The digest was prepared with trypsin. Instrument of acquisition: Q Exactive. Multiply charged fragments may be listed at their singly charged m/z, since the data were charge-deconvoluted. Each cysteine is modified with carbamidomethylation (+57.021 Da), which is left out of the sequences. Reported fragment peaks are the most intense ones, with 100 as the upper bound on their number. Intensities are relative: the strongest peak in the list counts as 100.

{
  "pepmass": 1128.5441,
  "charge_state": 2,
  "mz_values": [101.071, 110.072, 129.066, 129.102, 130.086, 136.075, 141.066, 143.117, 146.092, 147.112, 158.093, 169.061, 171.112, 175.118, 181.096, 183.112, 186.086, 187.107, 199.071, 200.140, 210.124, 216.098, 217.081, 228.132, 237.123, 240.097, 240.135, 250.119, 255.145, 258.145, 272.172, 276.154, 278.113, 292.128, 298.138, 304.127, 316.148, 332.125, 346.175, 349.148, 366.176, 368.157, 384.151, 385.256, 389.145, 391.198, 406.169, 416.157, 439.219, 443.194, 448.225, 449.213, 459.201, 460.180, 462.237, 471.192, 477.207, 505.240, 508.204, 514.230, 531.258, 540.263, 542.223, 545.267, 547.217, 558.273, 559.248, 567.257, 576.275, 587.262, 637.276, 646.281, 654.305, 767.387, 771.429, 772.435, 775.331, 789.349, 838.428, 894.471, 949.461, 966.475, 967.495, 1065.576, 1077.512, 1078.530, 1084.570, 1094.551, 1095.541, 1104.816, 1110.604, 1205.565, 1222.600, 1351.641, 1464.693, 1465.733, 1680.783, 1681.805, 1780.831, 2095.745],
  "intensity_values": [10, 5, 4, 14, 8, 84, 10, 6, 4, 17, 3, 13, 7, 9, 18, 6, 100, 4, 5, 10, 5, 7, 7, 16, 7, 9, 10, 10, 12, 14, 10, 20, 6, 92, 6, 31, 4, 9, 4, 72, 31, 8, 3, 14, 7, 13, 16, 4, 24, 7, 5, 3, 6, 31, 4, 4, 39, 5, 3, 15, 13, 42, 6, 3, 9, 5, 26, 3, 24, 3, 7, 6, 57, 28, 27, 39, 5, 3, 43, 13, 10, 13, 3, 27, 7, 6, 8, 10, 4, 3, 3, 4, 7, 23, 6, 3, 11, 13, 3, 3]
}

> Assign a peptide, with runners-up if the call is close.
- ANYQVSEIEQQQALNTYEK [high, 98%]

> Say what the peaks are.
{"101.071": "Imm-Q", "129.102": "y1-18", "130.086": "y1-17", "136.075": "Imm-Y", "147.112": "y1", "158.093": "a2", "169.061": "b2-17", "186.086": "b2", "187.107": "int VS", "199.071": "int SE-18", "200.140": "int QV-28", "216.098": "int NT", "217.081": "int SE", "228.132": "int QV", "250.119": "int NY-28", "258.145": "y2-18", "276.154": "y2", "278.113": "int NY", "292.128": "int YQ", "298.138": "int VSE-18", "316.148": "int VSE", "332.125": "b3-17", "349.148": "b3", "391.198": "int YQV", "406.169": "int NYQ", "439.219": "y3", "449.213": "a4", "459.201": "b4-18", "460.180": "b4-17", "477.207": "b4", "505.240": "int NYQV", "508.204": "int NTYE", "540.263": "y4", "559.248": "b5-17", "576.275": "b5", "637.276": "y5-17", "646.281": "b6-17", "654.305": "y5", "767.387": "y6", "838.428": "y7", "949.461": "y8-17", "966.475": "y8", "1077.512": "y9-17", "1094.551": "y9", "1205.565": "y10-17", "1222.600": "y10", "1351.641": "y11", "1680.783": "y14"}

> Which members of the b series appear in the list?
b2, b3, b4 and b5.

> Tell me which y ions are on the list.
y1, y2, y3, y4, y5, y6, y7, y8, y9, y10, y11 and y14.

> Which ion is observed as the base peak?
The annotation at m/z 186.086 is b2, which stands for the first 2 residues (AN), charge 1+.